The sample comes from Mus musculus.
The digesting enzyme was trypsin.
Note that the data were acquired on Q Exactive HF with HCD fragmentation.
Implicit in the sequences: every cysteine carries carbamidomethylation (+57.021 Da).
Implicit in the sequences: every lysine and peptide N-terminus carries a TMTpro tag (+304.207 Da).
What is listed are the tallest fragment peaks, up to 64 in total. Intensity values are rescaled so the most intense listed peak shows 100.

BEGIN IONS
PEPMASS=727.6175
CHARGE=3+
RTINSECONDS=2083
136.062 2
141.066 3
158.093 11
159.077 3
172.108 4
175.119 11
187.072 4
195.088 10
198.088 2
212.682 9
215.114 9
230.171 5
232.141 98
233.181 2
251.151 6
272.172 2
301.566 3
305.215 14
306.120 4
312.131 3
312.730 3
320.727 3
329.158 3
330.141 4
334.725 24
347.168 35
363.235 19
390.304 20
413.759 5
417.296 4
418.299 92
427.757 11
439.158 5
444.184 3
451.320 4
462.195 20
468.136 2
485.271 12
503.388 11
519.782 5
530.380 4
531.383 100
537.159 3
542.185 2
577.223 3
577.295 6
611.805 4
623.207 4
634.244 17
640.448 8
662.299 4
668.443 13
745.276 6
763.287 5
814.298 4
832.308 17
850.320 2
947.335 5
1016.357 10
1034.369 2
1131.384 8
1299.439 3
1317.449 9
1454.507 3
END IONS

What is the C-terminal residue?
Arginine (R).

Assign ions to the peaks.
175.119 -> y1 +R, 232.141 -> y2 +G, 347.168 -> y3 +D, 462.195 -> y4 +D, 577.223 -> y5 +D, 634.244 -> y6 +G, 763.287 -> y7 +E, 418.299 -> b1 +L, 531.383 -> b2 +I, 668.443 -> b3 +H, 334.725 -> b3++, 363.235 -> b4++ +G, 427.757 -> b5++ +E, 485.271 -> b6++ +D, 158.093 -> y1-NH3, 215.114 -> y2-NH3, 329.158 -> y3-H2O, 330.141 -> y3-NH3, 444.184 -> y4-H2O, 745.276 -> y7-H2O, 832.308 -> y8-H3PO4, 947.335 -> y9-H3PO4, 519.782 -> b7-H3PO4++, 577.295 -> b8-H3PO4++, 390.304 -> a1, 503.388 -> a2, 640.448 -> a3, 159.077 -> internal GE-CO, 187.072 -> internal GE, 195.088 -> internal HG, 251.151 -> internal IH, 439.158 -> internal HGED, 305.215 -> intact tag

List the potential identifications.
LIHGEDS[Phospho]DS[Phospho]EGDDDGR, probability 99%

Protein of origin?
(E3-independent) E2 ubiquitin-conjugating enzyme UBE2O (Ube2o, Q6ZPJ3), residues 76 to 91.